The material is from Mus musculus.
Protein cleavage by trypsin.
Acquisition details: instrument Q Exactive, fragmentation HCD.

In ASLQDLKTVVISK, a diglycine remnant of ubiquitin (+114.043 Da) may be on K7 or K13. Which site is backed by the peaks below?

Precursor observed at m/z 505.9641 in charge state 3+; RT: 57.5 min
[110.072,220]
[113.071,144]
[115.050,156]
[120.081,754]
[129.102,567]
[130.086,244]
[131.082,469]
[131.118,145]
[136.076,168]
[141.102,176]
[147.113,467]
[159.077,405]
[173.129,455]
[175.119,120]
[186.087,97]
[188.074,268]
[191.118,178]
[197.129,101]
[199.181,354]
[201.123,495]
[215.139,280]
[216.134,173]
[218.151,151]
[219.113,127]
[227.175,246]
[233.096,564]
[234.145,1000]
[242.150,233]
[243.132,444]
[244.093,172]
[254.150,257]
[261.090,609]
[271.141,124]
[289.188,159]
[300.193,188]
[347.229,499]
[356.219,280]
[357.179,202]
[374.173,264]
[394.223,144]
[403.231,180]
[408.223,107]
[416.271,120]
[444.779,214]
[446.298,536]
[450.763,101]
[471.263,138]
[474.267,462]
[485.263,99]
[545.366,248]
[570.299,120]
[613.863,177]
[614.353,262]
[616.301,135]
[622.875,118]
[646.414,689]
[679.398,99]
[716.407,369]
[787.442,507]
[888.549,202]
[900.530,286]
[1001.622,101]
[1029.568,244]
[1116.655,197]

The residue carrying it is K7: ASLQDLK(+114.04)TVVISK. y2 at 234.145, y4 at 446.298 and y6 at 646.414 can be matched with the modification on K7, but not with it on K13.

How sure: very high, 99%
Peak assignments:
* 147.113 = y1 +K
* 234.145 = y2 +S
* 347.229 = y3 +I
* 446.298 = y4 +V
* 545.366 = y5 +V
* 646.414 = y6 +T
* 888.549 = y7 +K(+114.04)
* 444.779 = y7++
* 1116.655 = y9 +DL
* 159.077 = b2 +AS
* 129.102 = y1-H2O
* 130.086 = y1-NH3
* 216.134 = y2-H2O
* 215.139 = y4-NH3++
* 613.863 = y10-H2O++
* 614.353 = y10-NH3++
* 254.150 = b3-H2O
* 131.082 = a2
* 300.193 = internal TVV
* 357.179 = internal LQD